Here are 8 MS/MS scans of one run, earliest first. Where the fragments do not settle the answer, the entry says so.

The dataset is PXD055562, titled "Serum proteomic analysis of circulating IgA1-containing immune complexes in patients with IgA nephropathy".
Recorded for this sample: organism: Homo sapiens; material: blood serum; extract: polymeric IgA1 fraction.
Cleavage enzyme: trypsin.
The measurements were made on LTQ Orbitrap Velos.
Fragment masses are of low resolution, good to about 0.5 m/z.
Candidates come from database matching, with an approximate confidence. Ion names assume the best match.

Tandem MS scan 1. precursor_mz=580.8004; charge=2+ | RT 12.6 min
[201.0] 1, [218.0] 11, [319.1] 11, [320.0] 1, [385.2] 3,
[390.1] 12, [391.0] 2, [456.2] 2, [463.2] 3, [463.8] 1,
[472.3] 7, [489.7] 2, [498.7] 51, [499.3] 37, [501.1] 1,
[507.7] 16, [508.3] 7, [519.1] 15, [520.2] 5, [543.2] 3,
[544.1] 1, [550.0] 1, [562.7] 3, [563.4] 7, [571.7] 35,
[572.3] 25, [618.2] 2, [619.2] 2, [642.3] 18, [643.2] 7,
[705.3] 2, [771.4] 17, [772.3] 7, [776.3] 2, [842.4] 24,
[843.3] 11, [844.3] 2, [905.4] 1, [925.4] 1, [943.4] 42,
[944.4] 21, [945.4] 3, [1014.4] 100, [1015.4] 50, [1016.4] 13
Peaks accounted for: 218.0 -> y2, 319.1 -> y3, 385.2 -> b3, 390.1 -> y4, 391.0 -> y4 iso1, 456.2 -> b4, 472.3 -> b9++, 507.7 -> b10++, 519.1 -> y5, 520.2 -> y5 iso1, 543.2 -> b5, 544.1 -> b5 iso1, 571.7 -> precursor-H2O++, 618.2 -> y6, 642.3 -> b6, 643.2 -> b6 iso1, 771.4 -> b7, 772.3 -> b7 iso1, 776.3 -> y8, 842.4 -> b8, 843.3 -> b8 iso1, 925.4 -> b9-H2O, 943.4 -> b9, 944.4 -> b9 iso1, 1014.4 -> b10, 1015.4 -> b10 iso1
Shortlist:
#1 RVEASVEATAQ: 99%
Modifications: none
Chemical formula: C47H81N15O19
Matched intensity: 72%
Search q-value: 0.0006

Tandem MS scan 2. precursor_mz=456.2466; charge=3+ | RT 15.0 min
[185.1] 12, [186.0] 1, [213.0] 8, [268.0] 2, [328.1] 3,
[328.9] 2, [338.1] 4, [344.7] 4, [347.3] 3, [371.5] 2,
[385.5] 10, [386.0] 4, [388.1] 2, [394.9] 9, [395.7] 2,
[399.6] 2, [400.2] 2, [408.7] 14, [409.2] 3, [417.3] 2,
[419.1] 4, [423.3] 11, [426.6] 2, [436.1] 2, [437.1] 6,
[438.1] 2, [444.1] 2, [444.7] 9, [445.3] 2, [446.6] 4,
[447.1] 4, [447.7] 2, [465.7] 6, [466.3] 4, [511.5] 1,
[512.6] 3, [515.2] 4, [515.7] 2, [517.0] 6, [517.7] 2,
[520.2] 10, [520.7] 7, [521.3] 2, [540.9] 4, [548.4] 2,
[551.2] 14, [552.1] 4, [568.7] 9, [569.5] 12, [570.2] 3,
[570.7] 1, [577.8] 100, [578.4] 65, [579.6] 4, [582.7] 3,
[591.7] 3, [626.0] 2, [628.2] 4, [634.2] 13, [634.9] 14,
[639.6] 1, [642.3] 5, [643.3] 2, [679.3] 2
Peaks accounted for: 185.1 -> a2, 213.0 -> b2, 328.1 -> b3, 338.1 -> y2, 385.5 -> y9+++, 394.9 -> y6++, 408.7 -> b7++, 423.3 -> y10+++, 520.2 -> y8++, 551.2 -> y4, 552.1 -> y4 iso1, 568.7 -> y9-H2O++, 577.8 -> y9++, 634.2 -> y10++, 679.3 -> b6
Shortlist:
#1 VIDHLTHNVYR: 99%
Modifications: none
Chemical formula: C61H95N19O17
Matched intensity: 49%
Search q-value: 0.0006

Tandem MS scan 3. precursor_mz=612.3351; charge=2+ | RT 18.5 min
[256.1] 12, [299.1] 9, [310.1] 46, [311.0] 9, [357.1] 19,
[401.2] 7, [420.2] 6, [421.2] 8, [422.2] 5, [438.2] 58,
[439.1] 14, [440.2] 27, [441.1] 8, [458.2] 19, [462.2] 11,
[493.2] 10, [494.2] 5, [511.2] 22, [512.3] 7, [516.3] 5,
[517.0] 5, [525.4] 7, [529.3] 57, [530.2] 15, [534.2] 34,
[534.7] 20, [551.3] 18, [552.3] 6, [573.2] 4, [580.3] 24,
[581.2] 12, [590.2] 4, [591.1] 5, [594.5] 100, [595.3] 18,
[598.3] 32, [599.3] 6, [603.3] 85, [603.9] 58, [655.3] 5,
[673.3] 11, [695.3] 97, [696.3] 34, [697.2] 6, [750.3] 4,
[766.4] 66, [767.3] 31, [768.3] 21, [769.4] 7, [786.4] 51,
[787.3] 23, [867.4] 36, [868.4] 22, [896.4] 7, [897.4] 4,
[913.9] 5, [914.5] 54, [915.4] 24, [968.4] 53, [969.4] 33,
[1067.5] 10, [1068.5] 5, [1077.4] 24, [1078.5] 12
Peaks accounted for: none made
Shortlist: unknown

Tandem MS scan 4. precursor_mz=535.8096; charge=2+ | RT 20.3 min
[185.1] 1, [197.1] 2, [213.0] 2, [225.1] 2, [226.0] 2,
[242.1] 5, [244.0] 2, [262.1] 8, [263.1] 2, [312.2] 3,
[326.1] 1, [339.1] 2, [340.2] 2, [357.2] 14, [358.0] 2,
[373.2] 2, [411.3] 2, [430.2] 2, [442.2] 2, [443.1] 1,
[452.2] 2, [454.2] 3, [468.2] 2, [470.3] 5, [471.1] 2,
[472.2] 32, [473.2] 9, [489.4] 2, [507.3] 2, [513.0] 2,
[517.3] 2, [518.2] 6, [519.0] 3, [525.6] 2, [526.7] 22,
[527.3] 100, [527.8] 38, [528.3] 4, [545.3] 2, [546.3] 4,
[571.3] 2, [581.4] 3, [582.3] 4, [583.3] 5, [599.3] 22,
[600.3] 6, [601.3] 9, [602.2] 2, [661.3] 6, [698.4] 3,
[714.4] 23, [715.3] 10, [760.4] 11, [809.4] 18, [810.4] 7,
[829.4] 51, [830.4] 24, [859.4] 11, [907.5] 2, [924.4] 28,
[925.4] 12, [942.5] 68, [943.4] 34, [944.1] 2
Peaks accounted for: 225.1 -> b2-NH3, 242.1 -> b2, 262.1 -> y2, 340.2 -> b3-NH3, 357.2 -> b3, 358.0 -> b3 iso1, 454.2 -> y4-H2O, 470.3 -> b4, 471.1 -> b4 iso1, 472.2 -> y4, 473.2 -> y4 iso1, 526.7 -> precursor-H2O++, 527.8 -> precursor-NH3++, 581.4 -> b5-H2O, 582.3 -> b5-NH3, 583.3 -> y5-H2O, 599.3 -> b5, 600.3 -> b5 iso1, 601.3 -> y5, 602.2 -> y5 iso1, 714.4 -> y6, 715.3 -> y6 iso1, 809.4 -> b7, 810.4 -> b7 iso1, 829.4 -> y7, 830.4 -> y7 iso1, 924.4 -> b8, 942.5 -> y8, 943.4 -> y8 iso1
Shortlist:
#1 KLDLEPIDK: 99%
Modifications: none
Chemical formula: C48H83N11O16
Matched intensity: 69%
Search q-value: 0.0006

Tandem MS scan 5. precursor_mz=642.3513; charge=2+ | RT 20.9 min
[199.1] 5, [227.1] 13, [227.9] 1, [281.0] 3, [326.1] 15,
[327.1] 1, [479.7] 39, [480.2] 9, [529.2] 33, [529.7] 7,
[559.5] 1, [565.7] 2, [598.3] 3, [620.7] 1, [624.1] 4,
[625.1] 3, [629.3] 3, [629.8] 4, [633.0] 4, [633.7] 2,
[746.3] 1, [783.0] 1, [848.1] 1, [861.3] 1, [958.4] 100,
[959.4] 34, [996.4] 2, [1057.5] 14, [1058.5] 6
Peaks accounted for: 199.1 -> a2, 227.1 -> b2, 326.1 -> b3, 479.7 -> y8++, 529.2 -> y9++, 958.4 -> y8, 959.4 -> y8 iso1, 996.4 -> b9, 1057.5 -> y9, 1058.5 -> y9 iso1
Shortlist:
#1 IIVPDNNTELR: 99%
Modifications: none
Chemical formula: C55H94N16O19
Matched intensity: 83%
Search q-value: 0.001

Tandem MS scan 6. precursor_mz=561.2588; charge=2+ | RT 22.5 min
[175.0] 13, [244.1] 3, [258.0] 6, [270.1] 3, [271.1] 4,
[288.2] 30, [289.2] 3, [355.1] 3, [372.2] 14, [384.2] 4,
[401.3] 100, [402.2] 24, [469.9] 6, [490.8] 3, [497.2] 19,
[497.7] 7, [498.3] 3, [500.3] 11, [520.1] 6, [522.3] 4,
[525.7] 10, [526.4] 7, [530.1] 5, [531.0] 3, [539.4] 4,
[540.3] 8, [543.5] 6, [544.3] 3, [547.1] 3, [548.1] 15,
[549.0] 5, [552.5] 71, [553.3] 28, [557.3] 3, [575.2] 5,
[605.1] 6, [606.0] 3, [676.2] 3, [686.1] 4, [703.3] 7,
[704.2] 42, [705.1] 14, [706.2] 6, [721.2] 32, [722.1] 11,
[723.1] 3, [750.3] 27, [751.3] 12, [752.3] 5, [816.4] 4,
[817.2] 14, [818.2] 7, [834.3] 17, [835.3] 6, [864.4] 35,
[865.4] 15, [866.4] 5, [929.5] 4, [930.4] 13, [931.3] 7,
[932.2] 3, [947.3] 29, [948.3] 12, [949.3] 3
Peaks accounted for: none made
Shortlist: no peptide assigned

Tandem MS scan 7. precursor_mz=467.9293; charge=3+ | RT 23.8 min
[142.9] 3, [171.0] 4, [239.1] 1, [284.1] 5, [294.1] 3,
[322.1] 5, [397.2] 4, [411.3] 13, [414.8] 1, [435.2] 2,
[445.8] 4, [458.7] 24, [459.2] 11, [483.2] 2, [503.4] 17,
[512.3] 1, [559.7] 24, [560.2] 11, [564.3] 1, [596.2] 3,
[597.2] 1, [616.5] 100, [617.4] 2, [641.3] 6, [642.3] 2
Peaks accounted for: 171.0 -> b2, 284.1 -> b3, 397.2 -> b4, 411.3 -> y12+++, 445.8 -> y9++, 503.4 -> y10++, 512.3 -> b5, 559.7 -> y11++, 560.2 -> y5, 616.5 -> y12++, 641.3 -> y6-H2O, 642.3 -> y6-H2O iso1
Shortlist:
#1 GILLDGSSVAGEKR: 80%
#2 GILLDGSSIAGDKR: 10%
The evidence is split between these peptides.

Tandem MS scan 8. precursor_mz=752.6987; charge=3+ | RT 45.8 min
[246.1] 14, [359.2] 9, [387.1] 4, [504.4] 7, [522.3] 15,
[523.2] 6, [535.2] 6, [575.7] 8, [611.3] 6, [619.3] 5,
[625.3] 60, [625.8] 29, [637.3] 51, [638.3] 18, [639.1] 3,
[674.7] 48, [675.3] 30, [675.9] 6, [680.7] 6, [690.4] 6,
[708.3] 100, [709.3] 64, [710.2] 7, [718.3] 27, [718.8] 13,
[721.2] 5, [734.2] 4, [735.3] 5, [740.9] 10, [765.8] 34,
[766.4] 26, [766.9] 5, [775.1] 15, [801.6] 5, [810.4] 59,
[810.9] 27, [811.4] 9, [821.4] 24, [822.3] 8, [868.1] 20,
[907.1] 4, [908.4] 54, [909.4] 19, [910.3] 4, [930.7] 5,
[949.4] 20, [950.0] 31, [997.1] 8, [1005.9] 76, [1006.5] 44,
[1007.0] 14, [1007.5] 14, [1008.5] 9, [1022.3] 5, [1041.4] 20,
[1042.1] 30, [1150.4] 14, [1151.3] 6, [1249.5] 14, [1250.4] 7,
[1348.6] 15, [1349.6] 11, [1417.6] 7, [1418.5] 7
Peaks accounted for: 246.1 -> y2, 359.2 -> y3, 522.3 -> y4, 523.2 -> y4 iso1, 535.2 -> b5, 575.7 -> b11++, 619.3 -> y5-H2O, 625.3 -> b12++, 637.3 -> y5, 638.3 -> y5 iso1, 674.7 -> b13++, 690.4 -> y6-H2O, 708.3 -> y6, 718.3 -> b14++, 721.2 -> b7, 765.8 -> b15-H2O++, 775.1 -> b15++, 810.4 -> b16++, 821.4 -> y7, 822.3 -> y7 iso1, 868.1 -> b17++, 908.4 -> y8, 909.4 -> y8 iso1, 949.4 -> b18++, 997.1 -> b19-H2O++, 1005.9 -> b19++, 1007.5 -> y9, 1008.5 -> y9 iso1, 1022.3 -> b10, 1041.4 -> b20++, 1150.4 -> b11, 1151.3 -> b11 iso1, 1249.5 -> b12, 1250.4 -> b12 iso1, 1348.6 -> b13, 1349.6 -> b13 iso1, 1417.6 -> b14-H2O, 1418.5 -> b14-NH3
Shortlist:
#1 FASTQGEDGEQVVSLADYLAR: 99%
Modifications: none
Chemical formula: C97H150N26O36
Matched intensity: 68%
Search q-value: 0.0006